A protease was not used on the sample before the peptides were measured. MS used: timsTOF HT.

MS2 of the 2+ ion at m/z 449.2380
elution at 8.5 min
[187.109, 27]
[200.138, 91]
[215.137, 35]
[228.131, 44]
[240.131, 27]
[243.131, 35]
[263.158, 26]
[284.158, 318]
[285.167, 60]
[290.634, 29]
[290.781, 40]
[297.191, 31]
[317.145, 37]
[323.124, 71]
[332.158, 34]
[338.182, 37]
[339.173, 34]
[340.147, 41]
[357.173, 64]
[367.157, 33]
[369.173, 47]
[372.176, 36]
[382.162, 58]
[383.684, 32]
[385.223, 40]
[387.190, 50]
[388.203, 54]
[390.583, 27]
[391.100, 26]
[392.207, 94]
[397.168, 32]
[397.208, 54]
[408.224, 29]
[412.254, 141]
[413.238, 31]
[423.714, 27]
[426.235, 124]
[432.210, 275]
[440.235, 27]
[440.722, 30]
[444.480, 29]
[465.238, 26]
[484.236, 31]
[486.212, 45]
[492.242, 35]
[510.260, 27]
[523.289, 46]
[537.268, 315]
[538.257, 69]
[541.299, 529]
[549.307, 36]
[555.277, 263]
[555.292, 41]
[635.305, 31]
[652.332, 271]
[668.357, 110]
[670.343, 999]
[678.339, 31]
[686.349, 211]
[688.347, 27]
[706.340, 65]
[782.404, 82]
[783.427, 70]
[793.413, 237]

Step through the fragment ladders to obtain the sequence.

The uncharged mass of the precursor at m/z 449.2380 (2+) is 896.461 Da.

y ladder (C-terminus first), start = water + proton (19.018):
y2 187.109: +168.091 = perhaps A + P (order unknown)
y3 284.158: +97.049 = P
y4 412.254: +128.096 = K
y5 541.299: +129.045 = E
y6 670.343: +129.044 = E
y7 783.427: +113.084 = L/I
From the last y ion up to MH+: 114.04 = N

b ions: N-terminus first, starting mass one proton (1.007):
b2 228.131: +227.124 = perhaps A + R, or L/I + N, or Q + V (order unknown)
b3 357.173: +129.042 = E
b4 486.212: +129.039 = E
b? 782.404: +296.192 = a gap that this step does not resolve
Subtracting water and the last b ion from MH+: 97.05 = P

Given the precursor mass, the b ion at 782.404 and the y ion at 187.109 break bonds that are 71.04 apart: A

The peptide assignment is NLEEKPAP, for which the calculated mass is 896.460 Da. Caveat: nothing in these steps tells L from I.

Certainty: 99%
Annotated peaks: y2 (187.109); y3 (284.158); y4 (412.254); y5 (541.299); y6 (670.343); y7 (783.427); b2 (228.131); b3 (357.173); b4 (486.212); b7 (782.404); y5-H2O (523.289); y6-H2O (652.332); b3-H2O (339.173); b3-NH3 (340.147); a2 (200.138); parent-H2O^2 (440.235); parent-NH3^2 (440.722); int KPA (297.191); int EEK-H2O (369.173); int LEE (372.176); int EEK (387.190); int EKPA (426.235); int EEKP (484.236)